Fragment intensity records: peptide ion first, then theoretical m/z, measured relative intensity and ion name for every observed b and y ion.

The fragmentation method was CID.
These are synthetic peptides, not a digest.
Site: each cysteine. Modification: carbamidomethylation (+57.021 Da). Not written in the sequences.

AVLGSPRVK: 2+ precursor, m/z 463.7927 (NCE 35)
147.11	3	y_1
171.11	16	b_2
246.18	2	y_2
284.20	6	b_3
293.69	1	y_5^2+
322.20	4	y_6^2+
341.21	4	b_7^2+
341.22	4	b_4
378.74	100	y_7^2+
390.74	2	b_8^2+
402.28	1	y_3
428.25	10	b_5
428.27	10	y_8^2+
499.34	19	y_4
525.30	1	b_6
586.37	13	y_5
643.39	42	y_6
681.40	2	b_7
756.47	29	y_7
780.47	7	b_8
855.54	1	y_8

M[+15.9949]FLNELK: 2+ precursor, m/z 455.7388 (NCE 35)
147.11	11	y_1
252.14	1	y_4^2+
260.20	41	y_2
295.11	28	b_2
308.69	2	y_5^2+
382.22	1	y_6^2+
389.24	9	y_3
408.20	27	b_3
503.28	56	y_4
522.24	4	b_4
616.37	100	y_5
651.28	33	b_5
763.43	18	y_6
764.36	15	b_6

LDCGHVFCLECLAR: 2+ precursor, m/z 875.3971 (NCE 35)
246.16	1	y_2
359.24	1	y_3
389.15	1	b_3
415.19	1	b_7^2+
446.17	1	b_4
461.22	1	y_7^2+
495.20	1	b_8^2+
519.27	12	y_4
583.23	16	b_5
584.29	4	y_9^2+
616.27	1	b_10^2+
648.31	11	y_5
652.82	17	y_10^2+
681.33	5	y_11^2+
682.30	35	b_6
696.28	1	b_11^2+
752.82	9	b_12^2+
761.34	100	y_12^2+
761.40	100	y_6
788.34	1	b_13^2+
818.86	9	y_13^2+
829.37	18	b_7
921.43	28	y_7
989.40	4	b_8
1068.50	87	y_8
1102.48	6	b_9
1167.56	33	y_9
1231.52	8	b_10
1304.62	5	y_10
1361.65	5	y_11
1391.55	2	b_11
1504.64	2	b_12
1521.68	1	y_12
1575.68	3	b_13
1636.70	1	y_13

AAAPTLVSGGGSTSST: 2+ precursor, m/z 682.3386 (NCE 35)
207.10	1	y_2
214.12	2	b_3
294.13	1	y_3
311.17	1	b_4
395.18	1	y_4
412.22	3	b_5
482.21	2	y_5
525.30	14	b_6
539.23	1	y_6
596.25	4	y_7
624.37	96	b_7
653.27	7	y_8
711.40	6	b_8
740.31	100	y_9
768.43	2	b_9
825.45	2	b_10
839.37	15	y_10
882.47	1	b_11
952.46	8	y_11
969.50	1	b_12
1053.51	1	y_12
1070.55	2	b_13
1150.56	12	y_13
1157.58	2	b_14
1221.60	1	y_14
1244.61	1	b_15

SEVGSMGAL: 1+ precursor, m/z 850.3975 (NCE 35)
260.16	2	y_3
316.15	1	b_3
373.17	4	b_4
391.20	8	y_4
460.20	5	b_5
478.23	5	y_5
535.25	17	y_6
591.24	20	b_6
634.32	36	y_7
648.27	11	b_7
719.30	100	b_8
763.37	1	y_8

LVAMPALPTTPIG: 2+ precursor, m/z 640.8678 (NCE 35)
189.12	1	y_2
213.16	1	b_2
284.20	1	b_3
286.18	2	y_3
387.22	2	y_4
415.24	4	b_4
488.27	1	y_5
512.29	2	b_5
583.33	3	b_6
585.32	92	y_6
696.41	100	b_7
698.41	14	y_7
769.45	1	y_8
793.46	1	b_8
866.50	7	y_9
894.51	1	b_9
995.56	3	b_10
997.54	2	y_10
1068.58	1	y_11
1092.61	1	b_11

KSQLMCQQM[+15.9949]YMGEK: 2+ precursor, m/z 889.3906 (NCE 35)
276.16	2	y_2
333.18	7	y_3
344.19	2	b_3
457.28	3	b_4
464.22	15	y_4
515.72	18	y_8^2+
588.32	11	b_5
627.28	19	y_5
657.79	1	b_10^2+
661.26	4	y_10^2+
717.80	5	y_11^2+
723.31	2	b_11^2+
748.35	7	b_6
774.32	34	y_6
816.34	19	b_13^2+
825.34	100	y_13^2+
876.41	7	b_7
902.37	3	y_7
1004.47	6	b_8
1030.43	7	y_8
1151.50	8	b_9
1190.46	18	y_9
1314.56	9	b_10
1321.50	15	y_10
1434.59	10	y_11
1445.60	11	b_11
1502.63	4	b_12
1631.67	7	b_13
1649.68	2	y_13

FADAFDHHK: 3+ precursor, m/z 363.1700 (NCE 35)
147.11	4	y_1
211.12	9	y_3^2+
219.11	35	b_2
268.63	1	y_4^2+
284.17	3	y_2
334.14	7	b_3
342.17	4	y_5^2+
377.69	9	y_6^2+
402.67	1	b_7^2+
405.18	3	b_4
421.23	5	y_3
435.20	100	y_7^2+
470.72	83	y_8^2+
471.20	83	b_8^2+
536.26	2	y_4
552.25	1	b_5
667.27	3	b_6
683.33	1	y_5
754.36	1	y_6
804.33	1	b_7

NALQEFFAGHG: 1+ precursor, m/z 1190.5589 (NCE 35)
488.23	5	y_5
556.27	3	b_5
635.29	13	y_6
703.34	8	b_6
764.34	11	y_7
850.41	14	b_7
892.39	6	y_8
921.45	11	b_8
978.47	7	b_9
1005.48	17	y_9
1076.52	4	y_10
1115.53	100	b_10